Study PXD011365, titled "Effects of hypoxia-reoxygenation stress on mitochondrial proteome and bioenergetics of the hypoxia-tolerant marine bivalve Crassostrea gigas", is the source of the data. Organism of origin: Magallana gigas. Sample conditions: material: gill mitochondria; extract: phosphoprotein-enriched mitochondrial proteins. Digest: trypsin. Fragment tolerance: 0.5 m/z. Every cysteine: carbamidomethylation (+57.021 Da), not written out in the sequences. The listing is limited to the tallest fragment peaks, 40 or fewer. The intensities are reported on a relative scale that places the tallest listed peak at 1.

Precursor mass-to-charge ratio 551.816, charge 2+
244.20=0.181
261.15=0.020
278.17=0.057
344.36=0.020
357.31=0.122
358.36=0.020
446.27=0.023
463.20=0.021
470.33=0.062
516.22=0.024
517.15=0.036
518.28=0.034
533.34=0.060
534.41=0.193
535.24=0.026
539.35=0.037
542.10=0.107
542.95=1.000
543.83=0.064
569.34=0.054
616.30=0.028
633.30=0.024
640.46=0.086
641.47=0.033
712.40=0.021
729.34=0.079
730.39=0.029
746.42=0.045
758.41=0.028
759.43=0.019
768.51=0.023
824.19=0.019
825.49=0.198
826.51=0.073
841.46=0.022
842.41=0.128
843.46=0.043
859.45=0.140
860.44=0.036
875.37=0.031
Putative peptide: YNGQAVIIPK
Posterior probability: 99%
Mods: none
Calculated monoisotopic mass: 1101.6182 Da
Cleavages seen: 7 of 9
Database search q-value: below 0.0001
Protein match: Lysophosphatidic acid phosphatase type 6 (A0A8W8P0T4)
Protein positions: 396-405
Observed mass: 1101.617 Da
Order not fixed by the main ion series: Y1-N2, P9-K10
Labelled peaks:
244.20	y2
261.15	b2-17
278.17	b2
357.31	y3
358.36	y3 13C
446.27	b4-17
463.20	b4
470.33	y4
516.22	b5-18
517.15	b5-17
534.41	b5
535.24	b5 13C
542.95	prec-18(2+)
569.34	y5
616.30	b6-17
633.30	b6
640.46	y6
641.47	y6 13C
729.34	b7-17
730.39	b7-17 13C
746.42	b7
768.51	y7
825.49	y8
826.51	y8 13C
841.46	b8-18
842.41	b8-17
843.46	b8-17 13C
859.45	b8
860.44	b8 13C